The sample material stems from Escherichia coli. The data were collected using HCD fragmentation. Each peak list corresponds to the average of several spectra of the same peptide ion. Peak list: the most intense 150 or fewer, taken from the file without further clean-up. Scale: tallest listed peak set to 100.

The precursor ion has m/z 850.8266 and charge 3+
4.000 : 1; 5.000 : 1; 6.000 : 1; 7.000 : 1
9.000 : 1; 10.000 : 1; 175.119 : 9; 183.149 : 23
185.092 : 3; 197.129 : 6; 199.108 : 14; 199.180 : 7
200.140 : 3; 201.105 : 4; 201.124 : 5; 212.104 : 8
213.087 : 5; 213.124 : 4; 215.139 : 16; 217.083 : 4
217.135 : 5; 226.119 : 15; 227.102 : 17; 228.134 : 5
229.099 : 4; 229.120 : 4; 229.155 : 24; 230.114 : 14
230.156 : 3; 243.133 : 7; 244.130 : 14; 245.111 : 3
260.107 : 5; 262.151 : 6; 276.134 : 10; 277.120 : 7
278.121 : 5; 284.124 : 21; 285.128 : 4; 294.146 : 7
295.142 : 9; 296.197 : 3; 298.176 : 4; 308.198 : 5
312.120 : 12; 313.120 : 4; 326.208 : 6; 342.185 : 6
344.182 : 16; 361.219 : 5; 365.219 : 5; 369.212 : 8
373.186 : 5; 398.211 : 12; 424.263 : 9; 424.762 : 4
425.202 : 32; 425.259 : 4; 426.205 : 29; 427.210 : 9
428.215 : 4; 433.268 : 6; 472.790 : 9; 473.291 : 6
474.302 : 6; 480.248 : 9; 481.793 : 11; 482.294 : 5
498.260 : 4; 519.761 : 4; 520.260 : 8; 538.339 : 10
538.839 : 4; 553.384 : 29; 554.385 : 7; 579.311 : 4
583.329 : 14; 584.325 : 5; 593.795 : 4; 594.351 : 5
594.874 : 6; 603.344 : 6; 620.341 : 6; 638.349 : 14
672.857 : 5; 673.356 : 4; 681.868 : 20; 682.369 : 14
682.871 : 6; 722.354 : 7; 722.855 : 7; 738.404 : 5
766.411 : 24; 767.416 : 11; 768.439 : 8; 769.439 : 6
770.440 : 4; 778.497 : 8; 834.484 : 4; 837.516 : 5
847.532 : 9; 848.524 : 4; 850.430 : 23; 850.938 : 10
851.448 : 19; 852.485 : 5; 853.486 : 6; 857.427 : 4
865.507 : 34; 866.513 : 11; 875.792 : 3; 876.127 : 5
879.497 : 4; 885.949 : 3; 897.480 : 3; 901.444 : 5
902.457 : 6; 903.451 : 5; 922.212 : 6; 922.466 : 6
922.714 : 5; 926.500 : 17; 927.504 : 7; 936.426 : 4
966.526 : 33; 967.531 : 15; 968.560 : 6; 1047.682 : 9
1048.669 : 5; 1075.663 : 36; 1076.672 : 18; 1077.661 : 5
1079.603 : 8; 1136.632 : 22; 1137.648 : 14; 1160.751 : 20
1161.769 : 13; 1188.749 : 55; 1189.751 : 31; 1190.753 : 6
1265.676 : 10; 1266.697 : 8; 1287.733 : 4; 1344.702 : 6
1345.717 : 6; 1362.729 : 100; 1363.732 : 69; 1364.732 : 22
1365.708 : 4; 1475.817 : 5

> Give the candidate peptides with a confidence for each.
RLGILPQSPLLPEGLTVYELVSR (almost certain, 99%)

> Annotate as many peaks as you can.
y1 = 175.119; y2 = 262.151; y3 = 361.219; y4 = 474.302; y5 = 603.344; y6 = 766.411; y8 = 966.526; y9 = 1079.603; y10 = 1136.632; y11 = 1265.676; y12 = 1362.729; y12^2 = 681.868; y13 = 1475.817; y13^2 = 738.404; b5 = 553.384; b7 = 778.497; b8^2 = 433.268; b9^2 = 481.793; b10 = 1075.663; b10^2 = 538.339; b11 = 1188.749; b11^2 = 594.874; y12-18 = 1344.702; y12-17 = 1345.717; y12-18^2 = 672.857; b8-18^2 = 424.263; b9-18^2 = 472.790; b16-18^2 = 834.484; a10 = 1047.682; a11 = 1160.751; int. SP = 185.092; int. LT-18 = 197.129; int. PE-28 = 199.108; int. TV = 201.124; int. LT = 215.139; int. PQ = 226.119; int. PE = 227.102; int. EL = 243.133; int. PEG = 284.124; int. SPL = 298.176; int. PEGLT = 498.260; int. PEG 13C = 285.128; b8-18^2 13C = 424.762; b8-18^2 13C2 = 425.259; b9-18^2 13C = 473.291; b9^2 13C = 482.294; b10^2 13C = 538.839; b5 13C = 554.385; y12-18^2 13C = 673.356; y12^2 13C = 682.369; y12^2 13C2 = 682.871; y6 13C = 767.416; y8 13C = 967.531; a10 13C = 1048.669; b10 13C = 1076.672; b10 13C2 = 1077.661; y10 13C = 1137.648; a11 13C = 1161.769; b11 13C = 1189.751; b11 13C2 = 1190.753; y11 13C = 1266.697; y12 13C = 1363.732; y12 13C2 = 1364.732

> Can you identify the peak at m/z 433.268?
The peak at m/z 433.268 comes from b8^2, that is, the first 8 residues (RLGILPQS), charge 2+.

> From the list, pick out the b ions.
b5, b7, b8, b9, b10 and b11.

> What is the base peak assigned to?
m/z 1362.729 is due to y12, that is, the last 12 residues (PEGLTVYELVSR), charge 1+.